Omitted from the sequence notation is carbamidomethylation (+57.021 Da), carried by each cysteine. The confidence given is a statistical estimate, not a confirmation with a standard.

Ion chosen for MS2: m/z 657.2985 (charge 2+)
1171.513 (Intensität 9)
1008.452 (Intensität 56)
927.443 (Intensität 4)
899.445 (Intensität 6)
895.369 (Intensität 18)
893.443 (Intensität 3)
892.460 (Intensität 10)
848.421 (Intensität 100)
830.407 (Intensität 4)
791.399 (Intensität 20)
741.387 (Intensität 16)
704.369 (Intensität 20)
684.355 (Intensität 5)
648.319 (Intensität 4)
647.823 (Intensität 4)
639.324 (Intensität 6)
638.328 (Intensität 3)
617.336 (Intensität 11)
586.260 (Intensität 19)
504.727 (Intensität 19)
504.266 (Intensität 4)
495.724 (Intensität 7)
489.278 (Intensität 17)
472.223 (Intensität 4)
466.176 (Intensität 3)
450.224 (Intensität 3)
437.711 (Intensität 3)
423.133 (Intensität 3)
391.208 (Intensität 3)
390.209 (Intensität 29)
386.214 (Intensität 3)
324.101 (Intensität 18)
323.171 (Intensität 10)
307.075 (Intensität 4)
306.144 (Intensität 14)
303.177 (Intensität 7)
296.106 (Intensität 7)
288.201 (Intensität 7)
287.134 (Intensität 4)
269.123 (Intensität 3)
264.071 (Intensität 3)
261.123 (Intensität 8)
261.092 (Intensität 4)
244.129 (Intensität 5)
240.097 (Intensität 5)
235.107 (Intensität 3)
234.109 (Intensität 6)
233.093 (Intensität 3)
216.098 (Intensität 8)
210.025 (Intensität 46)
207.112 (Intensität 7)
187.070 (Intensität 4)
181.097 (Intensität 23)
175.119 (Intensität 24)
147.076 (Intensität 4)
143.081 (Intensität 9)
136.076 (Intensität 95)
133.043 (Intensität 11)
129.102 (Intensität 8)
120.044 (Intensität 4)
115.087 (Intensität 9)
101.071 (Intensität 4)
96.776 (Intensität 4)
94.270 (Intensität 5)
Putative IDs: {"AAYCGSSQVSQR": "99%"}
Mods: only the fixed ones
Molecular formula: C52H84N18O20S
Bonds covered: 10 of 11
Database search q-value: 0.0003
Stretches of unproven order: none
Fragment assignments: y8+ (848.421); imm. Y (136.076); y9+ (1008.452); y3+ (390.209); y1+ (175.119); y6+ (704.369); y7+ (791.399); y10++ (586.260); y9++ (504.727); int. YC (324.101); y4+ (489.278); b3+ (306.144); imm. C(cam) (133.043); y5+ (617.336); b2+ (143.081); y10+ (1171.513); a2+ (115.087); int. SQ (216.098); int. AY-CO (207.112); y9-H2O++ (495.724); y2+ (303.177); int. YC-CO (296.106); imm. Q (101.071); y8-H2O+ (830.407); b4+ (466.176); int. AY (235.107)

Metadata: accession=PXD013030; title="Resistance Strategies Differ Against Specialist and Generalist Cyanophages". The sample: organism: Synechococcus; treatment: cyanophage infection. Protease used: trypsin. For these measurements the instrument was Q Exactive and fragmentation was done by HCD.